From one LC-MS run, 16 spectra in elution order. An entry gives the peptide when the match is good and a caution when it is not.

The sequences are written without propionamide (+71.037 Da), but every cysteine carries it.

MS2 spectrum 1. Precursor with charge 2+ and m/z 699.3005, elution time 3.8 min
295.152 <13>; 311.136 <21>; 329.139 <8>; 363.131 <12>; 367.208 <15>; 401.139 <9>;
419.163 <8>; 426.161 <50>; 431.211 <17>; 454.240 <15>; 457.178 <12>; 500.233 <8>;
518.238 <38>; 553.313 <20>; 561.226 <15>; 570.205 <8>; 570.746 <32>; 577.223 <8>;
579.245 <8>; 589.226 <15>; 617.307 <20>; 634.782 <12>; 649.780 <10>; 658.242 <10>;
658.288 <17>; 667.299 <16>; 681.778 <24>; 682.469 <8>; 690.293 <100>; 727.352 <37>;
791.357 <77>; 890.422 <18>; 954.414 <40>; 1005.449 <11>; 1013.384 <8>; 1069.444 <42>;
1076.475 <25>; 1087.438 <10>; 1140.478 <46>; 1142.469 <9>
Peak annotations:
y3 +HM(ox)K 431.211
y4 +S 518.238
y5 +V 617.307
y6 +C 791.357
y7 +Y 954.414
y8 +D 1069.444
y9 +A 1140.478
y9^2 570.746
y10^2 +Q 634.782
y3-CH4SO 367.208
y4-CH4SO 454.240
y4-H2O 500.233
y5-CH4SO 553.313
y6-CH4SO 727.352
y7-CH4SO 890.422
y8-CH4SO 1005.449
b3-H2O 311.136
b4-H2O 426.161
b5-H2O 589.226
precursor-CH4SO^2 667.299
precursor-H2O^2 690.293
Candidate: EQADYCVSHM(ox)K [high]

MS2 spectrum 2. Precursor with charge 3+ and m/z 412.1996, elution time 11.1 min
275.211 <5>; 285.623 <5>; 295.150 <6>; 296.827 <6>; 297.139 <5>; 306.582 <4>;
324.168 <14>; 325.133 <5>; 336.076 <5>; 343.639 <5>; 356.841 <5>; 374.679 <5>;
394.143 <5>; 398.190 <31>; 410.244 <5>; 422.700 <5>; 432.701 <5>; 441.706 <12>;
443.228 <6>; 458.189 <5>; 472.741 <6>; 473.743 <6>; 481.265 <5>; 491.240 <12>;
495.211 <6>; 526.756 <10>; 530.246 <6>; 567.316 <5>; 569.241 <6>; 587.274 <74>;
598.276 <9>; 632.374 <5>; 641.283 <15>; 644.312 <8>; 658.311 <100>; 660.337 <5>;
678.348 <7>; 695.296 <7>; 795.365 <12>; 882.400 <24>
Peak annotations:
y4 530.246
y5 +G 587.274
y6 +A 658.311
y7 +H 795.365
y7^2 398.190
y8 +S 882.400
y8^2 441.706
y9^2 +V 491.240
y10^2 +A 526.756
y2-NH3 295.150
y5-NH3^2 285.623
y6-NH3 641.283
y8-H2O^2 432.701
internal-VSH 324.168
Candidate: (pyro)-EAAVSHAGSMHR [moderate]

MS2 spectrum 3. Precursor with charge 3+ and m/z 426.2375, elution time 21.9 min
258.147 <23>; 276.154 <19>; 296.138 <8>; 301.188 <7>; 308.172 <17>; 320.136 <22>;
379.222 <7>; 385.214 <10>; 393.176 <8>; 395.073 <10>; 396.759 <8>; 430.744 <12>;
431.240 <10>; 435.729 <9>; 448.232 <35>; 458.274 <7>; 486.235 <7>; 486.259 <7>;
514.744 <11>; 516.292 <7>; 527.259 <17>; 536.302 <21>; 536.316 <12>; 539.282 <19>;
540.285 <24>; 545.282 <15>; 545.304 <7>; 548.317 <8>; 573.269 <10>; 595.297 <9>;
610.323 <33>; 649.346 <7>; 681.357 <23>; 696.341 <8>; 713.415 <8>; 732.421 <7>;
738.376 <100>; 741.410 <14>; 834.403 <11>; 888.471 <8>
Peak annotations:
y2 +EK 276.154
y4 +FI 536.302
y6 +PV 732.421
b3 +(pyro)-EAH 320.136
b4 +K 448.232
b5 +P 545.282
b7 +PV 741.410
b8 +F 888.471
y2-H2O 258.147
b8-H2O^2 435.729
Candidate: (pyro)-EAHKPPVFIEK [low]

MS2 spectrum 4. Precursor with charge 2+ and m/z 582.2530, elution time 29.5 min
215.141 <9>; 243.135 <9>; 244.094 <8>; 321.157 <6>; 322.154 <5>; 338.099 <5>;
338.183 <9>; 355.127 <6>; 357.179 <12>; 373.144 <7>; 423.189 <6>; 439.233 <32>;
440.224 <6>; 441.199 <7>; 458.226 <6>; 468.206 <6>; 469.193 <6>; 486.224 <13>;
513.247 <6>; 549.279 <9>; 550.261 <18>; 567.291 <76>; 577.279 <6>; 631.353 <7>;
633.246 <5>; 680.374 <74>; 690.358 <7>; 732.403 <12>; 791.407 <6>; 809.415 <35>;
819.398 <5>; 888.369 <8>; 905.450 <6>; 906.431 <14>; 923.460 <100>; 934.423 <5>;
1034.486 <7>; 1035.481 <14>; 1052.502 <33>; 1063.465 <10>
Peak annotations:
y4 513.247
y7 +NCS 888.369
b3-NH3 373.144
b5-H2O 633.246
Candidate: QFNCSPHPY [moderate]

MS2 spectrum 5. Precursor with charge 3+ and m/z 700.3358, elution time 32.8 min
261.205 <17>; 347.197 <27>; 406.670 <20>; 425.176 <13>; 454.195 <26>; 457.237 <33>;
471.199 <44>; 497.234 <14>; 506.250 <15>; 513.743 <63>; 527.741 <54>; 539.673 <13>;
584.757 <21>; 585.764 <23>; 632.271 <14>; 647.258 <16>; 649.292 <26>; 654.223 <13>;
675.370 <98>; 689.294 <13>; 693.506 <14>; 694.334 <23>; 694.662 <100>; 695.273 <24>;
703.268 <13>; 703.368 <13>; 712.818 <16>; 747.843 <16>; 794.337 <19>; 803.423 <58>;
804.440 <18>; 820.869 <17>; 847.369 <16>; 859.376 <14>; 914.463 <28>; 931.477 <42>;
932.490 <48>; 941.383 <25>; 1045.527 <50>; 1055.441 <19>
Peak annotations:
y3 +AEK 347.197
y6 +SQL 675.370
y7 +Q 803.423
y8 +Q 931.477
y9 +N 1045.527
b7^2 406.670
b8 +E 941.383
b8^2 471.199
b9^2 +I 527.741
b10^2 +N 584.757
b12^2 +QQ 712.818
y8-NH3 914.463
y8-H2O^2 457.237
b4-H2O 454.195
b7-H2O 794.337
precursor-H2O^3 694.334
precursor-NH3^3 694.662
Candidate: QLDDKD(-h2o)DEINQQSQLAEK [very low]; or QLDDKDD(-h2o)EINQQSQLAEK [very low]; or QLD(-h2o)DKDDEINQQSQLAEK [very low]; or QLDD(-h2o)KDDEINQQSQLAEK [very low]

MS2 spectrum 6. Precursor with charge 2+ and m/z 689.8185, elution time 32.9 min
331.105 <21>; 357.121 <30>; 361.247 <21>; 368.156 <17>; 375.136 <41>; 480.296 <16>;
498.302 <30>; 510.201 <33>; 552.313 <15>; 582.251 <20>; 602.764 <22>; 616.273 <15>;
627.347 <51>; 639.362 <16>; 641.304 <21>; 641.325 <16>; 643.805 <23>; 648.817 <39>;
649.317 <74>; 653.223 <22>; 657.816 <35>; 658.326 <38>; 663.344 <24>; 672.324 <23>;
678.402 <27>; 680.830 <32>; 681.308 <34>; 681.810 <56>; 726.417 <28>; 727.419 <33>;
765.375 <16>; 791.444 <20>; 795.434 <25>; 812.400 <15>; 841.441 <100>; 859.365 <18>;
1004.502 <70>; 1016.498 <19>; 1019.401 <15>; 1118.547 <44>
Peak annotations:
y3 +TIK 361.247
y4 +H 498.302
y5 +E 627.347
y6 +V 726.417
y7 +D 841.441
y8 +Y 1004.502
y9 +N 1118.547
b3 +(fo)-MTN 375.136
b5 +YD 653.223
y4-H2O 480.296
b3-H2O 357.121
precursor-NH3^2 681.308
internal-EHT 368.156
precursor-NH3^2 iso1 681.810
Candidate: (fo)-MTNYDVEHTIK [moderate]; or MT(fo)NYDVEHTIK [very low]

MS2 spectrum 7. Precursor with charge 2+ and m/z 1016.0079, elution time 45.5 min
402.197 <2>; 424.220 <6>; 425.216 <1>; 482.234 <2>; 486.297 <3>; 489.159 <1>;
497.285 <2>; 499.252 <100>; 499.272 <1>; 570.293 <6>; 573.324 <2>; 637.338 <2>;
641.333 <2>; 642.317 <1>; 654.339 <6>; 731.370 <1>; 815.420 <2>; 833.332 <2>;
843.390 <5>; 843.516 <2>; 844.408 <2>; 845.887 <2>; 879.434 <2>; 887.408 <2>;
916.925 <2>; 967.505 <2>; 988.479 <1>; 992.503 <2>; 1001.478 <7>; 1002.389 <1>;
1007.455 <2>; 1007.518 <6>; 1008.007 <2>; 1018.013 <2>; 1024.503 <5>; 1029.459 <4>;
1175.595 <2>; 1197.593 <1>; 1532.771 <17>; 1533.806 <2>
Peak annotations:
y4 402.197
y5 +P 499.252
y6 +A 570.293
y7 +A 641.333
y11 1024.503
b7 654.339
b10 +PQQ 1007.518
b12 +PA 1175.595
b16 1532.771
y5-NH3 482.234
internal-PPTQ 424.220
internal-APQQ 425.216
Candidate: LPSPTSAPQQPASQAAPPTQG [high]

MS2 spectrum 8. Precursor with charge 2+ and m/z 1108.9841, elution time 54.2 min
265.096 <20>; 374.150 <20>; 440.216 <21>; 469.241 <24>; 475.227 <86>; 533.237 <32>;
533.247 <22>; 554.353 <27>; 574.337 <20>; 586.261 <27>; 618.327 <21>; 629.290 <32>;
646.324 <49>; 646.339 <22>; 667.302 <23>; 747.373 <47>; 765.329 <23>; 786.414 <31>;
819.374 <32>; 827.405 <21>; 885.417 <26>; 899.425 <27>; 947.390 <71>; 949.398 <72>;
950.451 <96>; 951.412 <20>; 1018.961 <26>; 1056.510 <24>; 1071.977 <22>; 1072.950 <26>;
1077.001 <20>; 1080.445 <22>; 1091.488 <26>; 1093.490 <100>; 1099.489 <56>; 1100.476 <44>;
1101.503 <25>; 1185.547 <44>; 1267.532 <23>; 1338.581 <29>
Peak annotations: no assignments
Candidate: not identified

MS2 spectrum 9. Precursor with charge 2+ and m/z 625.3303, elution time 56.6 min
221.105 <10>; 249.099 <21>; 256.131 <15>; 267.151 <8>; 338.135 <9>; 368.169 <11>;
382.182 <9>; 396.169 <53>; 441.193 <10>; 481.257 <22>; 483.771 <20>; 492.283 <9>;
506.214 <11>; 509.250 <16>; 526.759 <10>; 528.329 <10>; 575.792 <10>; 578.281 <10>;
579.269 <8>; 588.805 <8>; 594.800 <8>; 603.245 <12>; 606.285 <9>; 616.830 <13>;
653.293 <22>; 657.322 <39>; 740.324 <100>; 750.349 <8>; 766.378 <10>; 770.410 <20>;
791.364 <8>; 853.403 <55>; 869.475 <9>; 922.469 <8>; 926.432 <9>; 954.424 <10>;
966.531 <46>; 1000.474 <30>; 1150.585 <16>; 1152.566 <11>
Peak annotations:
y5 657.322
y6 +I 770.410
y7 +V 869.475
y8 +P 966.531
y8^2 483.771
a3 256.131
Candidate: AT(-h2o)EPVIAFYEK [very low]; or ATE(-h2o)PVIAFYEK [very low]

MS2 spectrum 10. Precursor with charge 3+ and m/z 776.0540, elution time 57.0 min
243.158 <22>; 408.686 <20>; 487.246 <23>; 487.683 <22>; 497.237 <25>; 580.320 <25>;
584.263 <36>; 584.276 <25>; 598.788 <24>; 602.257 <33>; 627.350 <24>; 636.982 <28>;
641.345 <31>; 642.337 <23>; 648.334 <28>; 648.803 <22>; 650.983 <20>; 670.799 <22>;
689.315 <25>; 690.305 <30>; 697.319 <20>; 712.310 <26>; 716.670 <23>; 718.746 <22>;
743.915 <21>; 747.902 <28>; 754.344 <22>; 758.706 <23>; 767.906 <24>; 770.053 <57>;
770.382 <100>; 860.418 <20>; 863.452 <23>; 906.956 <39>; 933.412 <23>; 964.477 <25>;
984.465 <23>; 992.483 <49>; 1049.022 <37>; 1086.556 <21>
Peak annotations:
y6 690.305
y8 +AV 860.418
y14^2 747.902
y17^2 +SCG 906.956
y19^2 +GN 992.483
y20^2 +I 1049.022
b9 933.412
y15-NH3^2 767.906
b5-NH3 497.237
b6-NH3 584.263
precursor-H2O^3 770.053
precursor-NH3^3 770.382
Candidate: QTIGNSCGTIGLIHAVANN(deam)QDK [low]; or QTIGNSCGTIGLIHAVAN(deam)NQDK [very low]; or QTIGNSCGTIGLIHAVANNQ(deam)DK [very low]

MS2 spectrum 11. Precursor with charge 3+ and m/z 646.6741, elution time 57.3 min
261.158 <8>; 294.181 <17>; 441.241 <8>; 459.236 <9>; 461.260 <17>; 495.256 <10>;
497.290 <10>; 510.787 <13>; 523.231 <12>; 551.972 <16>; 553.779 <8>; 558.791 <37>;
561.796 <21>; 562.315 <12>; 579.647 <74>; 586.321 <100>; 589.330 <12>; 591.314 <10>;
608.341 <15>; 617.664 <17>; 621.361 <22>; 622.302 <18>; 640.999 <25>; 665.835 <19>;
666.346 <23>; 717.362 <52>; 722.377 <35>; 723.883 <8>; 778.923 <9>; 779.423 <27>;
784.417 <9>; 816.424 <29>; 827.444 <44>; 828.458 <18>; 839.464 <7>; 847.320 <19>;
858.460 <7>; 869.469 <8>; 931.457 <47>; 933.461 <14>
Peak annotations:
y2 +NK 261.158
y5 +PEV 586.321
y6 +M 717.362
y7 +V 816.424
y8 +D 931.457
y10^2 +GK 558.791
y12^2 +VD 665.835
y13^2 +L 722.377
y14^2 +I 778.923
y15^2 +P 827.444
y15^3 551.972
y16^3 +T(-h2o) 579.647
y17^3 +N 617.664
b5 495.256
b6 +L 608.341
b11^2 561.796
b6-NH3 591.314
precursor-NH3^3 640.999
internal-T(-h2o)PI 294.181
Candidate: SNT(-h2o)PILVDGKDVMPEVNK [low]; or S(-h2o)NTPILVDGKDVMPEVNK [very low]

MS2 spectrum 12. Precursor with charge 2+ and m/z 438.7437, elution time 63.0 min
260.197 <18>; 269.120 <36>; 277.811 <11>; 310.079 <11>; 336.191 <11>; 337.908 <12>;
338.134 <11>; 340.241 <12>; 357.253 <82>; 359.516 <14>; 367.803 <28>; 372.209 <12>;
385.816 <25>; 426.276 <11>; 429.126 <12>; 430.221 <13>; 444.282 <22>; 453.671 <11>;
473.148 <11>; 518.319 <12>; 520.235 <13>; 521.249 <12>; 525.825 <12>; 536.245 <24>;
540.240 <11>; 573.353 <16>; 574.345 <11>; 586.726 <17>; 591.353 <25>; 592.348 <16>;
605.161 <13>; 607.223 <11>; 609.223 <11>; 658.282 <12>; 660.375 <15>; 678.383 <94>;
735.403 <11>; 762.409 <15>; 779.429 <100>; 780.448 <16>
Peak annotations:
y2 +LK 260.197
y3 +P 357.253
y4 +S 444.282
y5 +F 591.353
y6 +S 678.383
y7 +T 779.429
b5 520.235
y4-H2O 426.276
y6-H2O 660.375
y7-NH3 762.409
Candidate: PTSFSPLK [very high]

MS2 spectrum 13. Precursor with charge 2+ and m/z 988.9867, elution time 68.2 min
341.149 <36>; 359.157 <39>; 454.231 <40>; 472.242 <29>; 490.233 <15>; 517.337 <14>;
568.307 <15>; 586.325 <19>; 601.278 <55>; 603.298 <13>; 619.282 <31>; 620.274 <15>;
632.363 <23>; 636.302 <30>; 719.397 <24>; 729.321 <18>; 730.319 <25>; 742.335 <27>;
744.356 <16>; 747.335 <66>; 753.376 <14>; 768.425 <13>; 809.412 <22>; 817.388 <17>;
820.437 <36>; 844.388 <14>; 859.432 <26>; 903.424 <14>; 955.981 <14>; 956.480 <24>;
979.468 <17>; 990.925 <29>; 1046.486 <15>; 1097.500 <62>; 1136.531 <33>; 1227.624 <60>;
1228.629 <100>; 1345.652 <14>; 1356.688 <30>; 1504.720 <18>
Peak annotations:
y4 490.233
y5 +E 619.282
y9 1046.486
b8 859.432
b12 1228.629
y6-H2O 730.319
precursor-H2O^2 979.468
internal-TEGA 359.157
Candidate: CVKAVTEGAQAVEEPSIC picked at isotope +1 [moderate]

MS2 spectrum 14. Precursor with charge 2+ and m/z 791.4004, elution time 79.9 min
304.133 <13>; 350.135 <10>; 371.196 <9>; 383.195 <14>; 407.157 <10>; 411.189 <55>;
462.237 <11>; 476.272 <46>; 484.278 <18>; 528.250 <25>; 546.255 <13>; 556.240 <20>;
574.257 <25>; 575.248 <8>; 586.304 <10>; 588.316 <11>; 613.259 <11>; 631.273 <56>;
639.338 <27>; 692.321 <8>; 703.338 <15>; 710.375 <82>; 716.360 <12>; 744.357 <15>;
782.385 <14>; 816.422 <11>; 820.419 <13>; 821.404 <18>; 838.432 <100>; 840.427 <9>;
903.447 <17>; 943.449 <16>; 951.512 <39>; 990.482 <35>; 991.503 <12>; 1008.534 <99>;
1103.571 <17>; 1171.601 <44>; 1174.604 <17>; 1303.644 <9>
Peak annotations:
y4 476.272
y5 +Y 639.338
y6 +A 710.375
y7 +Q 838.432
y8 +L 951.512
y9 +G 1008.534
y10 +Y 1171.601
y10^2 586.304
b4 411.189
b5 +Y 574.257
b6 +G 631.273
b7 +L 744.357
b9 +QA 943.449
y7-H2O 820.419
y7-NH3 821.404
y9-NH3 991.503
b5-H2O 556.240
b6-H2O 613.259
a4 383.195
a5 546.255
a7 716.360
precursor-H2O^2 782.385
internal-GEY 350.135
internal-GEYG 407.157
internal-YGLQ 462.237
Candidate: (pyro)-ELGEYGLQAYTEVK [moderate]

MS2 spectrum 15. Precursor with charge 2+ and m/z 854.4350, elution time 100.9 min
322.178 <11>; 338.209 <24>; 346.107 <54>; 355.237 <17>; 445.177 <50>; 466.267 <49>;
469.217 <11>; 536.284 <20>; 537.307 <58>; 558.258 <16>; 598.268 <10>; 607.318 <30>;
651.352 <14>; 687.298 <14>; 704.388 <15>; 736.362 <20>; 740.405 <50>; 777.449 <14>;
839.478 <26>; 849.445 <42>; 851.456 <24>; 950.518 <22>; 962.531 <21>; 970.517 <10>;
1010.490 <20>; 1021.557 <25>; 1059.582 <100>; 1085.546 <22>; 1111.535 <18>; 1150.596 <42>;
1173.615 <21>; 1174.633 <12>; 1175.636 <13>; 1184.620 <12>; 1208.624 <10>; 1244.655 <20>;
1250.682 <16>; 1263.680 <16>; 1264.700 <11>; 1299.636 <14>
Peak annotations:
y6 704.388
y7 +F 851.456
y8 +V 950.518
y9 +A 1021.557
y10 +E 1150.596
y11 +I 1263.680
b3 +(fo)-ADM 346.107
b4 +V 445.177
b5 +I 558.258
b6 +E 687.298
Candidate: (fo)-ADMVIEAVFEDLSLK [high]

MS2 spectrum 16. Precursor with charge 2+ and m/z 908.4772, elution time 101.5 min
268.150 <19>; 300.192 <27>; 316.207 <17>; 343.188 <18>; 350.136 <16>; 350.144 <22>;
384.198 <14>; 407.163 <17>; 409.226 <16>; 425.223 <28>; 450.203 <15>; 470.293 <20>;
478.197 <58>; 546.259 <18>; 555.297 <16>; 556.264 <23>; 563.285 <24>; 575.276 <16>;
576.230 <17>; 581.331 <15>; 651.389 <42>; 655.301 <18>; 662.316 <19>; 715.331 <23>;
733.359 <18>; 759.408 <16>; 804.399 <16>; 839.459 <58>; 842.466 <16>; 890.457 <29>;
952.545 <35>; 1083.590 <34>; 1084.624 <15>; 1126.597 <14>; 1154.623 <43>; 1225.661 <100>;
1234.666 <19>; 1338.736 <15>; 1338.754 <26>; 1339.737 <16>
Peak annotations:
y3 +YSR 425.223
y5 +IL 651.389
y7 +ST 839.459
y8 +L 952.545
y9 +M 1083.590
y10 +A 1154.623
y11 +A 1225.661
y12 +I 1338.736
b3 +M(ox)TT 350.136
b4 +G 407.163
b5 +A 478.197
b7 +IA 662.316
b8 +A 733.359
b8-H2O 715.331
a5 450.203
y12 iso1 1339.737
Candidate: M(ox)TTGAIAAMLSTILYSR [very high]

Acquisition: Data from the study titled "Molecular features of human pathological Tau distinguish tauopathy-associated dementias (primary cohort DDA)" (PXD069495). The origin of the sample is Homo sapiens. Experimental condition: material: cerebral cortex; clinical group: chronic traumatic encephalopathy; extract: sarkosyl-insoluble fraction. The proteins underwent trypsin digestion. The mass spectrometer used for acquisition was timsTOF Pro.